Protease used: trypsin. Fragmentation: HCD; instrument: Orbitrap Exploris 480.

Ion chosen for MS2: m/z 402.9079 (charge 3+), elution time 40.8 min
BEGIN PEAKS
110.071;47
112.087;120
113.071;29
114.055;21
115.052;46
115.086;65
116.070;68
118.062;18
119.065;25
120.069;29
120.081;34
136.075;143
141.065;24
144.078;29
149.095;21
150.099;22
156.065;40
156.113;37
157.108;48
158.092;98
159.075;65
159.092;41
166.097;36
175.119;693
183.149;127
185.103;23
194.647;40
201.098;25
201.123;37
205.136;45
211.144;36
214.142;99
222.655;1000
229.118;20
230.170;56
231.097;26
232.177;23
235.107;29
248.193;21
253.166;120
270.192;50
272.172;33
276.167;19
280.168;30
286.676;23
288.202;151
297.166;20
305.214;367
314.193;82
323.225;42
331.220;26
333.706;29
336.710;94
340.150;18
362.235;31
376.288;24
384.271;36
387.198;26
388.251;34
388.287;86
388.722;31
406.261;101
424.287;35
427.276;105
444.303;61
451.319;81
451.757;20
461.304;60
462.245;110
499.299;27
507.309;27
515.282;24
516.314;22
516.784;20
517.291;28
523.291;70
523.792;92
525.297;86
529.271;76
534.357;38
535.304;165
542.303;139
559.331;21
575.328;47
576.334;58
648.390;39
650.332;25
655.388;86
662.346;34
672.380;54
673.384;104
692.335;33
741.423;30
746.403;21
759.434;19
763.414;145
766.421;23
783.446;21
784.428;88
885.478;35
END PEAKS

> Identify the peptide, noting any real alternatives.
[TMTpro]-TQ[Deamidated]LDLRR
Reliability: 99%

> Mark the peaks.
immonium R-NH3 = 112.087; y1-H2O = 157.108; y1-NH3 = 158.092; y1 = 175.119; int LD-CO = 201.123; y3-NH3++ = 214.142; y3++ = 222.655; int LD = 229.118; int LR = 270.192; y4++ = 280.168; whole tag = 305.214; y2-NH3 = 314.193; y2 = 331.220; y5++ = 336.710; b1 = 406.261; y3-NH3 = 427.276; y3 = 444.303; a2 = 507.309; b2-H2O = 517.291; b2 = 535.304; y4-NH3 = 542.303; y4 = 559.331; b3 = 648.390; y5-NH3 = 655.388; b4 = 763.414; y6-H2O = 783.446; y6-NH3 = 784.428